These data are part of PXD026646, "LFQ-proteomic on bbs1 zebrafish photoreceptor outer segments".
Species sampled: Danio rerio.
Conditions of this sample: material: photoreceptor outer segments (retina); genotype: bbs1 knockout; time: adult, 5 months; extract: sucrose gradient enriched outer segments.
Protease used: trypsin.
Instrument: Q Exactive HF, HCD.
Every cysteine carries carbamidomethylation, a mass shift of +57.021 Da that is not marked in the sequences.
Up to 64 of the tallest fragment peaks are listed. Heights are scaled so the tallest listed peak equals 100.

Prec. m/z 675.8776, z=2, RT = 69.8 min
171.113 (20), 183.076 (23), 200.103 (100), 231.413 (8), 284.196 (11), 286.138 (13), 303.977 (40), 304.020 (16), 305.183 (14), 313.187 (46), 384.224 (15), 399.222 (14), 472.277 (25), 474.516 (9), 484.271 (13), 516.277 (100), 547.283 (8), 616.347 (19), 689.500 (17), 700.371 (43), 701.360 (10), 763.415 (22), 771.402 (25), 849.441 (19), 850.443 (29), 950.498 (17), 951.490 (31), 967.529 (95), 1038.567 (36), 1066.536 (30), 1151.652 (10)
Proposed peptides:
1. AQIAPVAPMPDLK, 0.99
PTMs: none
Theoretical neutral mass: 1349.7377 Da
Precursor mass error: +2.2 ppm
Matched intensity: 53%
Taxon: Danio rerio
Observed mass: 1349.741 Da
Residues whose order the peaks leave open: A1-Q2, P5-V6, P8-M9, P10-K13
Peak annotations: 200.10 is b2, 967.53 is y9, 313.19 is b3, 700.37 is y6, 1038.57 is y10, 472.28 is y4, 771.40 is y7, 183.08 is b2-NH3, 171.11 is internal VA, 950.50 is y9-NH3, 384.22 is b4, 484.27 is y9++, 1151.65 is y11